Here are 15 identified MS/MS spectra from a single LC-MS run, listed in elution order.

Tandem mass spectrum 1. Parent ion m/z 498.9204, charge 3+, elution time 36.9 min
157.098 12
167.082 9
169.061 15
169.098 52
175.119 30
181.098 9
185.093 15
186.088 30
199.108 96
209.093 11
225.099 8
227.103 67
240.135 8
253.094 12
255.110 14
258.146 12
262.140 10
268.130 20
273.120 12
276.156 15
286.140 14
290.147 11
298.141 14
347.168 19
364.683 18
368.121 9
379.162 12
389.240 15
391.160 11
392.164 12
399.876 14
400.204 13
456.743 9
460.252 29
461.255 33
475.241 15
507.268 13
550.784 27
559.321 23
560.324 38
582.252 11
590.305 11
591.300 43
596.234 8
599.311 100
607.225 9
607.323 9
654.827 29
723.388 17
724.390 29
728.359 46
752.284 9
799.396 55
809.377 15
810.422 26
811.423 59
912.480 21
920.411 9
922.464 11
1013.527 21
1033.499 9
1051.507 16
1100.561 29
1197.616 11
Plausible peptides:
* APEPSTLAHSDLEK | secure, 99%
Fragment matches:
b2: 169.10
y2-H2O: 258.15
int(PST-H2O): 268.13
y2: 276.16
int(PST): 286.14
b3: 298.14
y6^2: 364.68
y3: 389.24
y11^3: 399.88
y7^2: 400.20
y8^2: 456.74
y13^3: 475.24
y9^2: 507.27
y10^2: 550.78
y11-H2O^2: 590.31
y5: 591.30
y11^2: 599.31
int(PSTLAH): 607.32
y12-H2O^2: 654.83
y6: 728.36
y7: 799.40
y8: 912.48
y9: 1013.53
y10: 1100.56
y11: 1197.62

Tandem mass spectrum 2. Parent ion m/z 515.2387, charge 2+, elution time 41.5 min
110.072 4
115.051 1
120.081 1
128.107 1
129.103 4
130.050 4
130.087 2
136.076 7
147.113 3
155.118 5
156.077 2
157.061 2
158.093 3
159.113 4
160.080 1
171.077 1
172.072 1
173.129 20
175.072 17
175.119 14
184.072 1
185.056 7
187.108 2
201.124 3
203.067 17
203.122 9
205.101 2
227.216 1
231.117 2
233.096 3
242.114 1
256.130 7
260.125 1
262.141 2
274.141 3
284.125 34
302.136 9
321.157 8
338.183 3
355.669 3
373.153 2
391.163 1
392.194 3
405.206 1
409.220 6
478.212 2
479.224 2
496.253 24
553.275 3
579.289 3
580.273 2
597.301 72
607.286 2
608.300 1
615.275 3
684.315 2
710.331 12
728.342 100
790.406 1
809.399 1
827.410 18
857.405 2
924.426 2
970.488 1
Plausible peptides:
* DSVMTSAYR | secure, 99%
Fragment matches:
Imm-Y: 136.08
y1-NH3: 158.09
int(SV-CO): 159.11
a2: 175.07
y1: 175.12
b2-H2O: 185.06
int(SV): 187.11
b2: 203.07
int(VM-CO): 203.12
int(MT-CO): 205.10
int(VM): 231.12
int(MT): 233.10
int(TSA-H2O): 242.11
int(TSA): 260.13
a3: 274.14
b3-H2O: 284.13
b3: 302.14
y2-NH3: 321.16
y2: 338.18
y6-H2O^2: 355.67
int(MTSA): 391.16
y3-NH3: 392.19
y7-H2O^2: 405.21
y3: 409.22
y4-NH3: 479.22
y4: 496.25
y5-H2O: 579.29
y5-NH3: 580.27
y5: 597.30
y6-H2O: 710.33
y6: 728.34
y7-H2O: 809.40
y7: 827.41

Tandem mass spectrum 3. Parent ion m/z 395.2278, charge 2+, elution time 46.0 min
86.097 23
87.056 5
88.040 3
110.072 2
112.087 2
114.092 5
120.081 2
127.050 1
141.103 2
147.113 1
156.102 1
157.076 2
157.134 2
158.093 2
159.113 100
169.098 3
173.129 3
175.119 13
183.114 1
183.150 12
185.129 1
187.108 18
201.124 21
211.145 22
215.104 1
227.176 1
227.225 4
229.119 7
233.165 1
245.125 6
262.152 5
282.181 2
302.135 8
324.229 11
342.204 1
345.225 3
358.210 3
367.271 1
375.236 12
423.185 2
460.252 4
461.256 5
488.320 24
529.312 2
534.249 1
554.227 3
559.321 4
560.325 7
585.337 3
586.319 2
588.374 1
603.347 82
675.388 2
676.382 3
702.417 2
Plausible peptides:
* SVDLLSR | secure, 99%
Fragment matches:
Imm-L/I: 86.10
Imm-D: 88.04
Imm-R-NH3: 112.09
y1-NH3: 158.09
a2: 159.11
b2-H2O: 169.10
int(LS-CO): 173.13
y1: 175.12
int(LS-H2O): 183.11
b2: 187.11
int(LS): 201.12
int(VD): 215.10
int(LL): 227.18
int(DL): 229.12
y2-NH3: 245.13
y2: 262.15
b3: 302.14
int(DLL): 342.20
y3-NH3: 358.21
y3: 375.24
y4: 488.32
y5-H2O: 585.34
y5-NH3: 586.32
y5: 603.35
y6: 702.42

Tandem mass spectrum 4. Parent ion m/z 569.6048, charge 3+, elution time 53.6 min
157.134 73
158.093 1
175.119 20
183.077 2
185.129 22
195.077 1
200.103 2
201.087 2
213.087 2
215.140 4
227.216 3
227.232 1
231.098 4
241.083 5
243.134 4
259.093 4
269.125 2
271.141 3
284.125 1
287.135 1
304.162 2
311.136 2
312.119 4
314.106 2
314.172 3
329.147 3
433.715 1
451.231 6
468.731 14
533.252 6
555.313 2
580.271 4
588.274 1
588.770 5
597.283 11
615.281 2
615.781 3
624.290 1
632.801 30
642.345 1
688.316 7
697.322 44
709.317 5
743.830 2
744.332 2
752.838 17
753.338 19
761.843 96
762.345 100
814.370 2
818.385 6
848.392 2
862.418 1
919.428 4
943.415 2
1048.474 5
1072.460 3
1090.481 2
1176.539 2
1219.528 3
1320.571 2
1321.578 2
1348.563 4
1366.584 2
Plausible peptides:
* ALEEAQEAREEFER | secure, 99%
Fragment matches:
a2: 157.13
y1-NH3: 158.09
y1: 175.12
int(EA-H2O): 183.08
b2: 185.13
int(AQ): 200.10
int(EA): 201.09
int(LE-CO): 215.14
int(EE-CO): 231.10
int(EE-H2O): 241.08
int(LE): 243.13
int(EE): 259.09
y2-NH3: 287.14
y2: 304.16
int(EAQ-H2O): 311.14
b3: 314.17
int(EAQ): 329.15
y3: 451.23
y7^2: 468.73
y8^2: 533.25
y4: 580.27
y9-H2O^2: 588.27
y9-NH3^2: 588.77
y9^2: 597.28
y10^2: 632.80
y11-H2O^2: 688.32
y11^2: 697.32
y5: 709.32
y12-H2O^2: 752.84
b7-H2O: 753.34
y12^2: 761.84
y12^2 M+1: 762.35
y13^2: 818.39
y6-NH3: 848.39
y7-NH3: 919.43
y8-NH3: 1048.47
y9-NH3: 1176.54

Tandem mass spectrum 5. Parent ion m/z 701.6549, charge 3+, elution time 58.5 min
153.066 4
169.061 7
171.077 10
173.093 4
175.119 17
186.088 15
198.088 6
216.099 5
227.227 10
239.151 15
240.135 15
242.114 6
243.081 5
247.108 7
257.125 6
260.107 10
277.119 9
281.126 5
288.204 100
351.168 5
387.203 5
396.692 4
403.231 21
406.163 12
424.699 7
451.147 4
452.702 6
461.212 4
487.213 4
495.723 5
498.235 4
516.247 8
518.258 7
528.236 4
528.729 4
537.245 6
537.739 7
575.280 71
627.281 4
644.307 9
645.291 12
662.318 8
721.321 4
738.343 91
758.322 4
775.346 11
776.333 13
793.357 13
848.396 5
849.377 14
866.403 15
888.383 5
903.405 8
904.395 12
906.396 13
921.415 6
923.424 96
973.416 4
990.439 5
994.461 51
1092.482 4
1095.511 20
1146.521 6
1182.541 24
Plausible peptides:
* QKFEEMQSTAGQYGDDLR | secure, 99%
Fragment matches:
int(TA): 173.09
y1: 175.12
int(GQ): 186.09
int(QS-H2O): 198.09
int(QS): 216.10
b2-H2O: 239.15
b2-NH3: 240.14
int(AGQ): 257.13
int(MQ): 260.11
int(FE): 277.12
y2: 288.20
b3-NH3: 387.20
y3: 403.23
int(FEE): 406.16
y7-H2O^2: 424.70
int(YGDD): 451.15
b7-NH3^2: 452.70
b7^2: 461.21
b8-H2O^2: 495.72
b4-NH3: 516.25
y4: 518.26
y5: 575.28
b5-H2O: 644.31
b5-NH3: 645.29
b5: 662.32
y13^2: 721.32
y6: 738.34
b6-H2O: 775.35
b6-NH3: 776.33
b6: 793.36
y7-H2O: 848.40
y7-NH3: 849.38
y7: 866.40
b7-H2O: 903.41
b7-NH3: 904.40
y8-NH3: 906.40
b7: 921.42
y8: 923.42
b8-H2O: 990.44
y9: 994.46
y10: 1095.51
y11: 1182.54

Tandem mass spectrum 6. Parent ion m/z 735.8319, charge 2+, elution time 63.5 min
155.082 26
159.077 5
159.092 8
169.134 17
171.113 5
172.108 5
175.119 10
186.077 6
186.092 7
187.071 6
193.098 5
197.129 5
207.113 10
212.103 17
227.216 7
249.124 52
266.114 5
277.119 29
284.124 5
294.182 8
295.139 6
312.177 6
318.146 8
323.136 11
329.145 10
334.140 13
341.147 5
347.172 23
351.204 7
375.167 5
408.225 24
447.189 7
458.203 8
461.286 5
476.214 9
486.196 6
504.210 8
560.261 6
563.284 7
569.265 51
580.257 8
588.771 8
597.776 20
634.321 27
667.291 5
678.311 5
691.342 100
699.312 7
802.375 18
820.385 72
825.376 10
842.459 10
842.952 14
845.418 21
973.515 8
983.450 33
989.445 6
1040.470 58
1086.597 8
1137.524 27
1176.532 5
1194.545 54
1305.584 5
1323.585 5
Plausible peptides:
* FEGPGYEGPEGGFK | secure, 99%
Fragment matches:
int(GP): 155.08
int(EG-CO): 159.08
int(EG): 187.07
int(GPG): 212.10
a2: 249.12
int(EGP-H2O): 266.11
b2: 277.12
int(EGP): 284.12
y2: 294.18
int(PGY): 318.15
b3: 334.14
int(EGPG): 341.15
y3: 351.20
int(GPGY): 375.17
y4: 408.23
int(PGYE): 447.19
int(PGYEG): 504.21
y11-H2O^2: 560.26
y11^2: 569.27
y12-H2O^2: 588.77
y12^2: 597.78
y6: 634.32
y7: 691.34
y8-H2O: 802.38
y8: 820.39
y9: 983.45
y10: 1040.47
y11: 1137.52
y12-H2O: 1176.53
y12: 1194.55
y13-H2O: 1305.58
y13: 1323.59

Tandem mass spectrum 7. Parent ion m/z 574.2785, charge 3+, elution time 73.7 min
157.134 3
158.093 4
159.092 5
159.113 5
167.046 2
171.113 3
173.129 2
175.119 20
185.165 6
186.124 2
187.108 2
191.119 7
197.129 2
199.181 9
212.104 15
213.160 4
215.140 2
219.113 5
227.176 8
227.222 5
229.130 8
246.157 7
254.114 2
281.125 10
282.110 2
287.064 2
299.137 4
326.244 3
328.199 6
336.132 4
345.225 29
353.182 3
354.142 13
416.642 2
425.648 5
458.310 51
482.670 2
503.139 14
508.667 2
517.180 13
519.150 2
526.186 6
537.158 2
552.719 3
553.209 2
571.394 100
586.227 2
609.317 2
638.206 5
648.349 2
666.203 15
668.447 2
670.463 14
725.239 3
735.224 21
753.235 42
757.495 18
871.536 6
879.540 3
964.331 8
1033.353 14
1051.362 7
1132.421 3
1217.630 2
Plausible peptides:
* DTHC[+45.9877]YSPNSVLIVAR | probable, 90%
Fragment matches:
y1-NH3: 158.09
int(SV-CO): 159.11
int(VA): 171.11
y1: 175.12
int(VL-CO): 185.17
int(SV): 187.11
int(LI-CO): 199.18
int(PN): 212.10
int(VL): 213.16
int(LI): 227.18
y2-NH3: 229.13
y2: 246.16
int(SPN-H2O): 281.13
int(HC[+45.9877]): 287.06
int(SPN): 299.14
int(VLI): 326.24
y3-NH3: 328.20
b3-H2O: 336.13
y3: 345.23
b3: 354.14
b7-H2O^2: 416.64
b7^2: 425.65
y4: 458.31
b8^2: 482.67
b4: 503.14
b9-H2O^2: 517.18
b9^2: 526.19
int(HC[+45.9877]YS): 537.16
y5: 571.39
a5: 638.21
b5: 666.20
y6: 670.46
a6: 725.24
b6-H2O: 735.22
b6: 753.24
y7: 757.50
y8: 871.54
b8: 964.33
b9-H2O: 1033.35
b9: 1051.36
b10-H2O: 1132.42

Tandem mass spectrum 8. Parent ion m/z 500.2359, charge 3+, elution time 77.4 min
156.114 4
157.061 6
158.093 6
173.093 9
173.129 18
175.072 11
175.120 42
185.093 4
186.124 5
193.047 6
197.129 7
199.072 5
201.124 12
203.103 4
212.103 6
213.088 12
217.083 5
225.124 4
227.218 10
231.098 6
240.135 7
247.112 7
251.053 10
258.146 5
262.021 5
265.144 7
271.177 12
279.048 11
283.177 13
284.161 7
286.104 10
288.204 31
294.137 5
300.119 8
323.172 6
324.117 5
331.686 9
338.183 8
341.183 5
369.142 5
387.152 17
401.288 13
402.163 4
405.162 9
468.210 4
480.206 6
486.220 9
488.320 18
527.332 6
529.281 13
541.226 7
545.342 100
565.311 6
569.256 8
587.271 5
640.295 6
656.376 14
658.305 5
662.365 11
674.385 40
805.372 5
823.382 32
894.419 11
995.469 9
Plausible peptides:
* SSETVTAC[+45.9877]EGSILR | probable, 90%
Fragment matches:
b2-H2O: 157.06
y1-NH3: 158.09
int(TA): 173.09
int(TV-CO): 173.13
b2: 175.07
y1: 175.12
int(SE-H2O): 199.07
int(TV): 201.12
int(ET-CO): 203.10
int(ET-H2O): 213.09
int(SE): 217.08
int(ET): 231.10
int(GSI-H2O): 240.14
int(C[+45.9877]E-CO): 251.05
int(GSI): 258.15
y2-NH3: 271.18
int(C[+45.9877]E): 279.05
b3-H2O: 286.10
y2: 288.20
b4-H2O: 387.15
y3: 401.29
b4: 405.16
b5-H2O: 486.22
y4: 488.32
y5-H2O: 527.33
y5: 545.34
b6-H2O: 587.27
y6-H2O: 656.38
b7-H2O: 658.31
y6: 674.39
y7-H2O: 805.37
y7: 823.38
y8: 894.42
y9: 995.47

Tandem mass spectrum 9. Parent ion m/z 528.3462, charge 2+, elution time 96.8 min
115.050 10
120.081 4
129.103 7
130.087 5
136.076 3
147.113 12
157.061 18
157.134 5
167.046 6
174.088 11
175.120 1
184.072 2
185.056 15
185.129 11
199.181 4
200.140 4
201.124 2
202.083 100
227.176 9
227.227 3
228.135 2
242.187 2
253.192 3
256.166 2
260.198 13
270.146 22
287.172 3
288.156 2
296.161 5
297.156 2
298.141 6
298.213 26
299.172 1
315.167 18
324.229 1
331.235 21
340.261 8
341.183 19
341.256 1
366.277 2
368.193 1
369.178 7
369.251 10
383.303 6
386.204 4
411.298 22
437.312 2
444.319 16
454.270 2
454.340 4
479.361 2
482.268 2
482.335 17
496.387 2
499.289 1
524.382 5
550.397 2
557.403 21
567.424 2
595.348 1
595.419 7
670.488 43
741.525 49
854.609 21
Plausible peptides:
* SNLALLLALK | secure, 99%
Fragment matches:
y1-H2O: 129.10
y1-NH3: 130.09
y1: 147.11
int(LA-CO): 157.13
a2: 174.09
b2-H2O: 184.07
b2-NH3: 185.06
int(LA): 185.13
int(LL-CO): 199.18
int(NL-CO): 200.14
b2: 202.08
int(LL): 227.18
int(NL): 228.14
y2-H2O: 242.19
y2: 260.20
a3: 287.17
b3-H2O: 297.16
b3-NH3: 298.14
int(LAL): 298.21
int(NLA): 299.17
b3: 315.17
y3: 331.24
int(LLL): 340.26
b4-H2O: 368.19
b4-NH3: 369.18
b4: 386.20
int(LALL): 411.30
y4: 444.32
b5: 499.29
y5: 557.40
b6-NH3: 595.35
y6: 670.49
y7: 741.53
y8: 854.61

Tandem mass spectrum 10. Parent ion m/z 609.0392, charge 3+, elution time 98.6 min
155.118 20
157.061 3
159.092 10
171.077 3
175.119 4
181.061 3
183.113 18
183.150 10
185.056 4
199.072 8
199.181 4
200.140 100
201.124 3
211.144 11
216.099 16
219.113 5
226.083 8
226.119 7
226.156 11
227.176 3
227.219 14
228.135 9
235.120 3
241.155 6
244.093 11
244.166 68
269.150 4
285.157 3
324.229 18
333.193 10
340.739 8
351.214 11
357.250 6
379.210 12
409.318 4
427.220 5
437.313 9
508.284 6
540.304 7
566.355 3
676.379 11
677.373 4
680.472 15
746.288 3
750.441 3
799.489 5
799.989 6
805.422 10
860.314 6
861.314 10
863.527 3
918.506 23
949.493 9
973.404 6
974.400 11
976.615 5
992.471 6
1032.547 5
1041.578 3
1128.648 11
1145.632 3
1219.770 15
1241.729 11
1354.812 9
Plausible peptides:
* NIGAIHPSLEIPLLIPK | probable, 90%
Fragment matches:
a2: 200.14
y2-H2O: 226.16
b2: 228.14
y2: 244.17
b3: 285.16
int(IPL): 324.23
y6^2: 340.74
y3: 357.25
int(GAIH): 379.21
int(PSLE): 427.22
int(IPLL): 437.31
int(PSLEI): 540.30
y6: 680.47
y15^2: 799.49
y15^2 M+1: 799.99
b10: 1032.55
b11: 1145.63
y11: 1219.77

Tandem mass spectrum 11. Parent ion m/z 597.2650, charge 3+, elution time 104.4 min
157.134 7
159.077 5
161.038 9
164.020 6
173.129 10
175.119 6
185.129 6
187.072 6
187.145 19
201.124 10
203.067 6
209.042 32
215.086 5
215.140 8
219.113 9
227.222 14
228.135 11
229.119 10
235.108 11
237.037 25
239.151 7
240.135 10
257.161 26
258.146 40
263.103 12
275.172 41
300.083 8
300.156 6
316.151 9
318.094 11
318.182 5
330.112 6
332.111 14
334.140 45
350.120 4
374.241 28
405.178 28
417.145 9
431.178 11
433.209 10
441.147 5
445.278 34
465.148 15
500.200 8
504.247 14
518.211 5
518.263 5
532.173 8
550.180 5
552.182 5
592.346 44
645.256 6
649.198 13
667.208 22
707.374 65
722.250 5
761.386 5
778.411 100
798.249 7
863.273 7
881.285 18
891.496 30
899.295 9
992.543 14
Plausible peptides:
* C[+45.9877]SLDSDMTLADFAVQK | probable, 90%
Fragment matches:
int(LA-CO): 157.13
int(AD-CO): 159.08
int(SL-CO): 173.13
int(LA): 185.13
int(AD): 187.07
int(TL-CO): 187.15
int(SL): 201.12
int(DS): 203.07
a2: 209.04
int(TL): 215.14
int(FA): 219.11
int(VQ): 228.14
int(LD): 229.12
int(DF-CO): 235.11
b2: 237.04
y2-H2O: 257.16
y2-NH3: 258.15
int(DF): 263.10
y2: 275.17
int(DSD-H2O): 300.08
int(LAD): 300.16
int(SLD): 316.15
int(DSD): 318.09
int(FAV): 318.18
b3-H2O: 332.11
int(ADF): 334.14
b3: 350.12
y3: 374.24
int(ADFA): 405.18
int(LDSD): 431.18
int(DFAV): 433.21
y4: 445.28
b4: 465.15
b5: 552.18
y5: 592.35
b6-H2O: 649.20
b6: 667.21
y6: 707.37
y7-NH3: 761.39
y7: 778.41
b7: 798.25
b8-H2O: 881.29
y8: 891.50
b8: 899.30
y9: 992.54

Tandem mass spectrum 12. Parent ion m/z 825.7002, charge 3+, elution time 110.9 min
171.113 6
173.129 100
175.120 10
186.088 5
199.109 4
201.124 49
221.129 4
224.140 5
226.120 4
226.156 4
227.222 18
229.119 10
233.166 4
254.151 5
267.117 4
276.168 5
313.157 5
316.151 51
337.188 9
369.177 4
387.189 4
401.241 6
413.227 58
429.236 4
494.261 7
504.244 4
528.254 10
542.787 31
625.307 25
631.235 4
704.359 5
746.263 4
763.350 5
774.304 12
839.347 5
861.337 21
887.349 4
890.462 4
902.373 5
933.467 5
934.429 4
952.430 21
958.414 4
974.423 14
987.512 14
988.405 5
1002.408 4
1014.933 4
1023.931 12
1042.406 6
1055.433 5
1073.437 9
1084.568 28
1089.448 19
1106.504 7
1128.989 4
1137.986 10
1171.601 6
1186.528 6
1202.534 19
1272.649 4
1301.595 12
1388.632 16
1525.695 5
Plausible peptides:
* SIDIATAC[+45.9877]EHSVLDLSC[+45.9877]PDHTR | probable, 90%
Fragment matches:
a2: 173.13
y1: 175.12
b2: 201.12
int(ID): 229.12
y2: 276.17
y5^2: 313.16
b3: 316.15
a4: 401.24
y3: 413.23
b4: 429.24
y4: 528.25
y5: 625.31
y13^2: 763.35
y6: 774.30
y7: 861.34
y15^2: 902.37
y8: 974.42
y17^2: 988.41
y18-H2O^2: 1014.93
y18^2: 1023.93
y9: 1089.45
y20-H2O^2: 1128.99
y20^2: 1137.99
y10: 1202.53
y11: 1301.60
y12: 1388.63
y13: 1525.70

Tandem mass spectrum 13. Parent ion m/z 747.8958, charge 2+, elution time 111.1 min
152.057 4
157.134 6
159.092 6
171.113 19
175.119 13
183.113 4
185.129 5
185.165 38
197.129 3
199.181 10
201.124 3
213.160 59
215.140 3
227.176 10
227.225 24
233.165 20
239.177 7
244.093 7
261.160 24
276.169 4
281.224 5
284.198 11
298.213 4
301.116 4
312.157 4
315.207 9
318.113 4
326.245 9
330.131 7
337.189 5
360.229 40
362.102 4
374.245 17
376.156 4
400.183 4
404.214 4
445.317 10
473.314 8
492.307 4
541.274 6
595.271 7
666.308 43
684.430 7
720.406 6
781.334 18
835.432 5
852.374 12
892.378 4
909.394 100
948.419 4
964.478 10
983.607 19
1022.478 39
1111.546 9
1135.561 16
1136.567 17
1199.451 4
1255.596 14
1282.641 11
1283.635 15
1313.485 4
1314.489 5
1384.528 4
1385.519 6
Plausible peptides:
* VLFLLGADAGC[+45.9877]ITR | probable, 90%
Fragment matches:
int(LG): 171.11
y1: 175.12
a2: 185.17
int(IT-H2O): 197.13
int(LL-CO): 199.18
b2: 213.16
int(IT): 215.14
int(LL): 227.18
int(LF-CO): 233.17
int(GAD): 244.09
int(LF): 261.16
y2: 276.17
int(LLG): 284.20
b3: 360.23
int(LFL): 374.25
a4: 445.32
b4: 473.31
y5: 595.27
y6: 666.31
y7: 781.33
y8: 852.37
y9: 909.39
y10: 1022.48
y11: 1135.56
y11 M+1: 1136.57
y12: 1282.64
y12 M+1: 1283.64

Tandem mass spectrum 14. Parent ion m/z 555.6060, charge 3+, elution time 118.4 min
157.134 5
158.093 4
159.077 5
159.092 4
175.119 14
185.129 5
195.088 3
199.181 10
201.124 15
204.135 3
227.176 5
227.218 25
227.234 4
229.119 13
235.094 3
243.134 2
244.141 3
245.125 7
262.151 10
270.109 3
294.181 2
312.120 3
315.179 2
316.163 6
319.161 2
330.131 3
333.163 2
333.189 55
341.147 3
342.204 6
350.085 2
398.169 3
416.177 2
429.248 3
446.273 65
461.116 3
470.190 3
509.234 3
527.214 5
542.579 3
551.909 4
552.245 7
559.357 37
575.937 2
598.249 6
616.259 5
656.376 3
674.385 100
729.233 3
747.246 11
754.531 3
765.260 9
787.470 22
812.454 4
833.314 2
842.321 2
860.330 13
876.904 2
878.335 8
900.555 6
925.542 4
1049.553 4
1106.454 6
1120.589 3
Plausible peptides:
* GAGTEEAC[+45.9877]LIDILASR | probable, 90%
Fragment matches:
int(LA-CO): 157.13
a3: 158.09
int(GT): 159.08
y1: 175.12
int(LA): 185.13
int(LI-CO): 199.18
int(ID-CO): 201.12
int(LI): 227.18
int(ID): 229.12
y2-H2O: 244.14
y2-NH3: 245.13
y2: 262.15
int(EEA-H2O): 312.12
y3-H2O: 315.18
y3-NH3: 316.16
int(EEA): 330.13
y3: 333.19
int(LID): 342.20
int(EAC[+45.9877]): 350.09
b5-H2O: 398.17
b5: 416.18
y4-NH3: 429.25
y4: 446.27
b6-H2O: 527.21
y5: 559.36
b7-H2O: 598.25
b7: 616.26
y6-H2O: 656.38
y6: 674.39
b8-H2O: 747.25
b8: 765.26
y7: 787.47
b9-H2O: 860.33
b9: 878.34
y8: 900.56
y9: 1049.55
b11: 1106.45
y10: 1120.59

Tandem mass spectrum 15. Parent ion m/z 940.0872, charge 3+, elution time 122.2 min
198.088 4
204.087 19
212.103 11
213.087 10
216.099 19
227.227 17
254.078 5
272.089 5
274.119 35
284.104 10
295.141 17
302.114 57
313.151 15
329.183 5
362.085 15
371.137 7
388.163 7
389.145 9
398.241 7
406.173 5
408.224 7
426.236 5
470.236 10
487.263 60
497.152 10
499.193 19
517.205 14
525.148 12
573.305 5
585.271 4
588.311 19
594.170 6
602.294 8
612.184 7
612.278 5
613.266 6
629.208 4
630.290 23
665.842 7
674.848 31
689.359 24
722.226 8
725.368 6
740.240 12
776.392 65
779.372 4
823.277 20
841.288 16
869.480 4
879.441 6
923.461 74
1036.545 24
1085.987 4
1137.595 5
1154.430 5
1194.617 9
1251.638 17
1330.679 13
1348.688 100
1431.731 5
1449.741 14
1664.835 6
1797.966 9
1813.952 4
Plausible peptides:
* DWSQLPDC[+45.9877]YSQTPGGTLFSTTPGGTR | probable, 90%
Fragment matches:
int(SQ-H2O): 198.09
int(PGG): 212.10
int(PD): 213.09
int(SQ): 216.10
a2: 274.12
b2-H2O: 284.10
b2: 302.11
int(TPGG): 313.15
int(SQL): 329.18
int(PDC[+45.9877]): 362.09
b3-H2O: 371.14
b3: 389.15
int(SQLP): 426.24
y5-NH3: 470.24
y5: 487.26
b4-H2O: 499.19
b4: 517.21
int(PDC[+45.9877]Y): 525.15
int(PGGTLF): 573.31
y6: 588.31
a5: 602.29
int(PDC[+45.9877]YS): 612.18
b5-H2O: 612.28
b5-NH3: 613.27
b5: 630.29
y14-H2O^2: 665.84
y14^2: 674.85
y7: 689.36
y15^2: 725.37
int(PDC[+45.9877]YSQ): 740.24
y8: 776.39
y9: 923.46
y10: 1036.55
y21-H2O^2: 1085.99
y11: 1137.60
b9: 1154.43
y12: 1194.62
y13: 1251.64
y14-H2O: 1330.68
y14: 1348.69
y15-H2O: 1431.73
y15: 1449.74
y17: 1664.84

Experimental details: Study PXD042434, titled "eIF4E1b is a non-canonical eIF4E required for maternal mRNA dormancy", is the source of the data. The sample is from Danio rerio. The study asks how the germline-specific cap-binding protein eIF4E1b stores and represses maternal mRNAs in zebrafish. Interaction partners were identified by anti-GFP immunoprecipitation with mass spectrometry from oocytes and embryos expressing GFP-tagged eIF4E1b or eIF4E1c, with wild-type lysates as bead controls. TMT proteomics of embryo stages and proteomics of mutant gonads were also performed. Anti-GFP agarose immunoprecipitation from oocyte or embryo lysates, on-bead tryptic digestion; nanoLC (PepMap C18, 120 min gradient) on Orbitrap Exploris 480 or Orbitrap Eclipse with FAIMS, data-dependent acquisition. The peptides result from digestion with trypsin. Which fragmentation method? HCD.